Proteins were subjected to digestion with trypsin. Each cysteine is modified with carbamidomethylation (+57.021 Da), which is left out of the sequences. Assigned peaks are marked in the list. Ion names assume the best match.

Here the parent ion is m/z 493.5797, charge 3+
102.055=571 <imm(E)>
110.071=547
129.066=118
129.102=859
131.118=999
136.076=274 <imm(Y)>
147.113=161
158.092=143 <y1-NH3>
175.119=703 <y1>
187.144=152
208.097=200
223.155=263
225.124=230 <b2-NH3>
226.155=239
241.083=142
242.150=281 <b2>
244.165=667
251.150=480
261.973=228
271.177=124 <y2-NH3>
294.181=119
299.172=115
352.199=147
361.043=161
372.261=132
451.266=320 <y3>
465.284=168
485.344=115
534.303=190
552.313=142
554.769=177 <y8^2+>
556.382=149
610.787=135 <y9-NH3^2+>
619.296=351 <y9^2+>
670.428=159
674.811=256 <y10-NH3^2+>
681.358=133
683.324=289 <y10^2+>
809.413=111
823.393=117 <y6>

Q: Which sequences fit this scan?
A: LQEERENEYLR (high)
Another precursor seems to contribute: HLTLSEQNALKPK (3+, m/z 493.62): 147.113 (y1) | 244.165 (y2) | 251.150 (b2) | 352.199 (b3) | 372.261 (y3) | 465.284 (b4) | 485.344 (y4) | 552.313 (b5) | 556.382 (y5) | 670.428 (y6) | 681.358 (b6) | 809.413 (b7)